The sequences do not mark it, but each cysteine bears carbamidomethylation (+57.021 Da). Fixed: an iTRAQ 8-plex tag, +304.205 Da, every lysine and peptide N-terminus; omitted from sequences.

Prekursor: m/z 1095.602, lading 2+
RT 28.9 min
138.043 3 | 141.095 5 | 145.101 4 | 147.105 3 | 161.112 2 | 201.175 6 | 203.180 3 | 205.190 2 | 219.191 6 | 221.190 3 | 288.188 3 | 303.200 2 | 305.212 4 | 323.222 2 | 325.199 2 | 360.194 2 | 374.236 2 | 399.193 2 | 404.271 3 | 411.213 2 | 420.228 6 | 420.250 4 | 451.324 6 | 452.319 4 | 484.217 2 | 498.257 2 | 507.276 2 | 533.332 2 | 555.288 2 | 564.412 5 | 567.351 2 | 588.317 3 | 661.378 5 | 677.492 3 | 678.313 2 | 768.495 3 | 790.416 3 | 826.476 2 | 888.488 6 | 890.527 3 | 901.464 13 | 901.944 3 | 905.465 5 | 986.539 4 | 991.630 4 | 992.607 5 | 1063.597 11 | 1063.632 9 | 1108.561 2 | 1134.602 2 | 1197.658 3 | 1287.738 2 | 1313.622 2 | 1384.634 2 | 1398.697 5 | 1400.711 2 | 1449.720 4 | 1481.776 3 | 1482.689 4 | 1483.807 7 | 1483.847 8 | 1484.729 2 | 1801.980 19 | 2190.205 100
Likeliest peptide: DLQEDFM[+15.9949]GGAEIIK (prob. 90%)
PTMs: oxidation on M7 | Formula: C82[13C]14H156N22[15N]2O31S | Share of listed intensity explained: 15% | Backbone bonds with an ion: 11 of 13 | Neutral mass: 2189.189 Da
Annotated peaks:
420.25,b1
451.32,y1
533.33,b2
564.41,y2
661.38,b3
677.49,y3
790.42,b4
905.47,b5
991.63,y7
1063.60,precursor-CH4SO 2+
1313.62,b9
1384.63,b10

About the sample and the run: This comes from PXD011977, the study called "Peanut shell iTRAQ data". Source organism: Arachis hypogaea. The enzyme used for digestion was trypsin. Note that the instrument was TripleTOF 5600.